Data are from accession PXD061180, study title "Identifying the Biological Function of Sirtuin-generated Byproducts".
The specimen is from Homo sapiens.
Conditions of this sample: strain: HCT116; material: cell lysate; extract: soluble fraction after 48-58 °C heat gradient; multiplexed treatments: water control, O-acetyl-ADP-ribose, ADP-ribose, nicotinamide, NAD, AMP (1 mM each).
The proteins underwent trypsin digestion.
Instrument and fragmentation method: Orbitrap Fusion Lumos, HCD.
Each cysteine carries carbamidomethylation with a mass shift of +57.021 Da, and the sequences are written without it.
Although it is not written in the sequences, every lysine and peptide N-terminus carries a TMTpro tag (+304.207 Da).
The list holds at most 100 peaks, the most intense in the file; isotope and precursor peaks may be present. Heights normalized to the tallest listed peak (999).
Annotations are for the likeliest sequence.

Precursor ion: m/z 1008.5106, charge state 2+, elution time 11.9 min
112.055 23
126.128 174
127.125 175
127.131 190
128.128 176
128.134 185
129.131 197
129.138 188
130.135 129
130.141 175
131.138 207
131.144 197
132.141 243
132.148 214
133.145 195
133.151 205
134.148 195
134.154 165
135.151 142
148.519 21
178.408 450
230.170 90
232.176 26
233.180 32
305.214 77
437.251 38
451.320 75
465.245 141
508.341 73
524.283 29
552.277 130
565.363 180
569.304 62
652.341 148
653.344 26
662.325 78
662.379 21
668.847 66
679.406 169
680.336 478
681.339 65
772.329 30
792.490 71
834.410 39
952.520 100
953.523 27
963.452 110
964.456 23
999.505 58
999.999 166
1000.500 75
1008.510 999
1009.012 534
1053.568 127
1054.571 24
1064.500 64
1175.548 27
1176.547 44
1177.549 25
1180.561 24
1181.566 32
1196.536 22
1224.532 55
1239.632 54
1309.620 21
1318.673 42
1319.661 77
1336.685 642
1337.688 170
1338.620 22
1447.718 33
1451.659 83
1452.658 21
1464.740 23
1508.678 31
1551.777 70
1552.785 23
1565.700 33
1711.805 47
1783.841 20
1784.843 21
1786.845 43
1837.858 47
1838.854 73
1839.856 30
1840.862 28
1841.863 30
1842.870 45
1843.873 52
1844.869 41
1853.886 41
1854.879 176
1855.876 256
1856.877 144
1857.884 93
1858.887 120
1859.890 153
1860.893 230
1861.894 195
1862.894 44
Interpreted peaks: 126.128: reporter | 127.125: reporter | 127.131: reporter | 128.128: reporter | 128.134: reporter | 129.131: reporter | 129.138: reporter | 130.135: reporter | 130.141: reporter | 131.138: reporter | 131.144: reporter | 132.141: reporter | 132.148: reporter | 133.145: reporter | 133.151: reporter | 134.148: reporter | 134.154: reporter | 135.151: reporter | 305.214: intact tag | 437.251: a1 | 451.320: y1 | 465.245: b1 | 508.341: y2 | 524.283: a2 | 552.277: b2 | 565.363: y3 | 652.341: a3 | 653.344: a3+i | 662.325: b3-H2O | 662.379: y4-NH3 | 668.847: y10^2 | 679.406: y4 | 680.336: b3 | 681.339: b3+i | 792.490: y5 | 834.410: b5 | 952.520: y6 | 953.523: y6+i | 963.452: b6 | 964.456: b6+i | 999.505: p-H2O^2 | 999.999: p-NH3^2 | 1000.500: p-NH3^2+i | 1008.510: p^2 | 1009.012: p^2+i | 1053.568: y7 | 1054.571: y7+i | 1064.500: b7 | 1196.536: a8 | 1224.532: b8 | 1239.632: y9 | 1318.673: y10-H2O | 1319.661: y10-NH3 | 1336.685: y10 | 1337.688: y10+i | 1447.718: y11-NH3 | 1451.659: b10 | 1452.658: b10+i | 1464.740: y11 | 1508.678: b11 | 1551.777: y12 | 1552.785: y12+i | 1565.700: b12
Best candidate: CSQPGETCLNGGK - 0.99
Calculated monoisotopic mass: 2015.0061 Da
Mass error: +0.3 ppm
Intensity explained: 76%
Bond coverage: 12 of 12
Order not shown by the fragments: none